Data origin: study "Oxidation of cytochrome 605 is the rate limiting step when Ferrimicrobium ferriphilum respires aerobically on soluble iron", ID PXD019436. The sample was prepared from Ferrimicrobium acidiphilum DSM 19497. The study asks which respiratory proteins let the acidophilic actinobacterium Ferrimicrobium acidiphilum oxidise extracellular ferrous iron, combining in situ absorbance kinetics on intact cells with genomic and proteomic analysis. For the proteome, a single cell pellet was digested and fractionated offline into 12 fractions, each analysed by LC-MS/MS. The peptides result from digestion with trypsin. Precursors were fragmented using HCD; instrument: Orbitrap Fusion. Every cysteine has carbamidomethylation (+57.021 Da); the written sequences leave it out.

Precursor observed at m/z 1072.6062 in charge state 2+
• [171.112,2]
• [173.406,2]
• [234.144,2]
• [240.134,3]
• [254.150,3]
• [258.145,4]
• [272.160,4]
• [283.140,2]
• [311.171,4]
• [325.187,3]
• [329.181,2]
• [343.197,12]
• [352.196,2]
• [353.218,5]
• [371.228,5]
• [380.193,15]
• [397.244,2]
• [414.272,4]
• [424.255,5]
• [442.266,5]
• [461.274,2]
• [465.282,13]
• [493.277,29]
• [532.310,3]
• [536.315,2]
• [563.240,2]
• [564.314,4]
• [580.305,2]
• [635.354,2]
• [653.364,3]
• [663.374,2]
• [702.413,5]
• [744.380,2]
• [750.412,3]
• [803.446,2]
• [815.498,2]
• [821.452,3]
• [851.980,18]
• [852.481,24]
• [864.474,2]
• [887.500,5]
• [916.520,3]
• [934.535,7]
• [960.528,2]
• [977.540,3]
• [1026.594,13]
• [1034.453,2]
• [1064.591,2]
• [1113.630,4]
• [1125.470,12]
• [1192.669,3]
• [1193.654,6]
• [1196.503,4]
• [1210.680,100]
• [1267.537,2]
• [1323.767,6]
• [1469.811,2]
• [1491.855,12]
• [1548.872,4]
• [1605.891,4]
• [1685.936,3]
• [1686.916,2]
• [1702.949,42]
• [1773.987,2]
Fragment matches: y12 (1210.68), y18 (1702.95), int(PGGPAI) (493.28), y18++ isotope (852.48), y18++ (851.98), int(PGGPA) (380.19), y10 (1026.59), y15 (1491.86), int(ASLA) (343.20), b11 (934.54), y13 (1323.77), y12-NH3 (1193.65), b5 (442.27), b5-H2O (424.26), y7 (702.41), b4 (371.23), b4-H2O (353.22), y19++ (887.50), y16 (1548.87), a5 (414.27), int(ASL) (272.16), y11 (1113.63), y17 (1605.89), b3 (258.15), y12-H2O (1192.67), int(ASL-H2O) (254.15), b8 (653.36), b11-H2O (916.52), int(PNL) (325.19), y5 (532.31), b10 (821.45), b9 (750.41), y18-NH3 (1685.94), b3-H2O (240.13), y19 (1773.99), b2 (171.11), y4 (461.27), y8 (815.50), b8-H2O (635.35), y2 (234.14), int(APGG) (283.14), y17++ (803.45)
ID: VASLAPGGPAIPSPNLGLANLSK, confident
Calculated mass: 2143.2001 Da
Precursor mass error: -1.1 ppm
Cleavages seen: 17 of 22
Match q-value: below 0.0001
Protein: Menaquinol-cytochrome c reductase cytochrome c subunit (qcrC, A0A0D8FWD7)
Residues: 150-172
Specificity: one end was not made by the enzyme